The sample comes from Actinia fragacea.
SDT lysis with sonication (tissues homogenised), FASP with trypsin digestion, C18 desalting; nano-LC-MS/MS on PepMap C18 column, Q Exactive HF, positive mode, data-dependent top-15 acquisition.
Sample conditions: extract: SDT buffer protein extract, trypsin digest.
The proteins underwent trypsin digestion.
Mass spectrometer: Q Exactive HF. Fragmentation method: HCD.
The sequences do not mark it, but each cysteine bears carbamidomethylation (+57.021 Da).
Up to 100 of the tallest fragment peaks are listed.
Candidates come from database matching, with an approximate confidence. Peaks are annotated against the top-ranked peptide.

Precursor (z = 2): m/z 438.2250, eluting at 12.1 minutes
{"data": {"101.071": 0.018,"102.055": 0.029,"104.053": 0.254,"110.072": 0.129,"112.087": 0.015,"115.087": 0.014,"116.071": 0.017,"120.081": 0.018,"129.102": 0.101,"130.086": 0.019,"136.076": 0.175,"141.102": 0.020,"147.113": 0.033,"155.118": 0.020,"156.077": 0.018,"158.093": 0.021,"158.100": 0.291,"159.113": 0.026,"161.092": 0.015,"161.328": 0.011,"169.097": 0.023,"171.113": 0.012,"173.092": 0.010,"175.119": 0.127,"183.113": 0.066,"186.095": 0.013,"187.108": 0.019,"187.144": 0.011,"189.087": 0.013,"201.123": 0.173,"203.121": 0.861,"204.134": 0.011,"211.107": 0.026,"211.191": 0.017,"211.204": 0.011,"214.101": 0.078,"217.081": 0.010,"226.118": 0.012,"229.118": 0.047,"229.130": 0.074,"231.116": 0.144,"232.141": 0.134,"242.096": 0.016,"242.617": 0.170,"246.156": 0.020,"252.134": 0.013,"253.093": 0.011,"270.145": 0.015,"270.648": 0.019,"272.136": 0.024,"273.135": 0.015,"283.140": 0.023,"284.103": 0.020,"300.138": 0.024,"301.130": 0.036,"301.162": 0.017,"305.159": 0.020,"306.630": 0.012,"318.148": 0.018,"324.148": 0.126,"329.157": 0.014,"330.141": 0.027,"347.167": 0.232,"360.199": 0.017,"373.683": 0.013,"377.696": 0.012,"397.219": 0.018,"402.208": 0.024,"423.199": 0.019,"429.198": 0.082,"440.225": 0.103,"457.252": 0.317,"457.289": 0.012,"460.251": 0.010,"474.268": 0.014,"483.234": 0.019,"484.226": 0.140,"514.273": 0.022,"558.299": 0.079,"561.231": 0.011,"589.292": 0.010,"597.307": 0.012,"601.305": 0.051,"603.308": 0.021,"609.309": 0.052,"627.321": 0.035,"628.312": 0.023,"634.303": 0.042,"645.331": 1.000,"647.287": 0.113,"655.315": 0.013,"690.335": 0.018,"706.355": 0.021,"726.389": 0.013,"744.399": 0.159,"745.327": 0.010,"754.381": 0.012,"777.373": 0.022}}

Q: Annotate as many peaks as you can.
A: 175.119: y1, 360.199: y3, 457.252: y4, 229.130: y4^2+, 558.299: y5, 645.331: y6, 744.399: y7, 231.116: b2, 318.148: b3, 158.093: y1-17, 272.136: y2-17, 440.225: y4-17, 270.648: y5-18^2+, 627.321: y6-18, 726.389: y7-18, 300.138: b3-18, 203.121: a2, 141.102: int(PA-28), 159.113: int(VS-28), 161.092: int(ST-28), 169.097: int(PA), 187.108: int(VS), 189.087: int(ST), 252.134: int(TPA-18), 270.145: int(TPA), 283.140: int(PAN), 104.053: M immonium, 112.087: R-17 immonium

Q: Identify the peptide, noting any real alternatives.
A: MVSTPANR 99%